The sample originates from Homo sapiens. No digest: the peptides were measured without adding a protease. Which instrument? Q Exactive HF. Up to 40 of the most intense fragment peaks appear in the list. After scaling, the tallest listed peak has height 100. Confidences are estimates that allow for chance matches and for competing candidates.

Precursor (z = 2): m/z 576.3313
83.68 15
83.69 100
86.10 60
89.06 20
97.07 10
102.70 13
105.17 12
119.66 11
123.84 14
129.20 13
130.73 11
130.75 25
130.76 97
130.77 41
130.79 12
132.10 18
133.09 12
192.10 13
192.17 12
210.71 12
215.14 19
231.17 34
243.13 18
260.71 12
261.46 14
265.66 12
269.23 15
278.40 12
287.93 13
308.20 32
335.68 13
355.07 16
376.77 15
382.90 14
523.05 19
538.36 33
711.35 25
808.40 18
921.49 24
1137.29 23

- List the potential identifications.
  IELEEPPLVL - 99%

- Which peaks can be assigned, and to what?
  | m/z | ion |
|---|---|
| 86.10 | immonium L/I |
| 132.10 | y1 |
| 215.14 | a2 |
| 231.17 | y2 |
| 243.13 | b2 |
| 308.20 | internal-PPL |
| 538.36 | y5 |
| 711.35 | b6 |
| 808.40 | b7 |
| 921.49 | b8 |

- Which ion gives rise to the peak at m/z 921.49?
  The identity of the m/z 921.49 peak is b8: the first 8 residues (IELEEPPL), charge 1+.

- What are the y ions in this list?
  y1, y2 and y5.